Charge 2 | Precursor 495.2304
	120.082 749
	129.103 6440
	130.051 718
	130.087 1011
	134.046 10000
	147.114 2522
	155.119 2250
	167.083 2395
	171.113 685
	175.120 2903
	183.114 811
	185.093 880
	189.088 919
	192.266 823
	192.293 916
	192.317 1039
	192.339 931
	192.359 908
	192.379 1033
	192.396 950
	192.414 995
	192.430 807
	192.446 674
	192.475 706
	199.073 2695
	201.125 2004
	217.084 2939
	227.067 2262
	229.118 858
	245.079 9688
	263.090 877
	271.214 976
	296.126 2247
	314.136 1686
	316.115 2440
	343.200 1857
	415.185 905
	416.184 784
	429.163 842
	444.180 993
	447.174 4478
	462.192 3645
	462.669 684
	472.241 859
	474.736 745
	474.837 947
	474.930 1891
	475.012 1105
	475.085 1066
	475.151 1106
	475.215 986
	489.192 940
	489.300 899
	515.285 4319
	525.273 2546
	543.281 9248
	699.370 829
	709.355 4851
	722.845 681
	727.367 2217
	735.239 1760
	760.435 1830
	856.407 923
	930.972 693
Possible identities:
  KVDEAPSED - 0.99
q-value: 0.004 | Source protein: Structure-specific endonuclease subunit SLX4 (SLX4, Q8IY92) | Position in protein: 412-420 | Specificity: one end was not made by the enzyme
Fragment matches:
- y1+, 134.05
- y2-H2O+, 245.08
- y2+, 263.09
- int. PSE-H2O, 296.13
- int. PSE, 314.14
- int. DEA, 316.12
- b3+, 343.20
- int. VDEA, 415.19
- y4-H2O+, 429.16
- y4+, 447.17
- b4+, 472.24
- a5+, 515.29
- b5-H2O+, 525.27
- b5+, 543.28
- a7+, 699.37
- b7-H2O+, 709.36
- b7+, 727.37
- b8+, 856.41

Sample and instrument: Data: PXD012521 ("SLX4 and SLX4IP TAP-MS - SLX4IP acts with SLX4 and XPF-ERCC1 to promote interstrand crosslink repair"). The sample was prepared from Homo sapiens. Recorded for this sample: strain: HEK293T; material: cells; treatment: untreated; extract: tandem affinity purification (streptavidin and S-protein beads). The sample was digested using trypsin. Acquisition details: instrument Q Exactive, fragmentation HCD.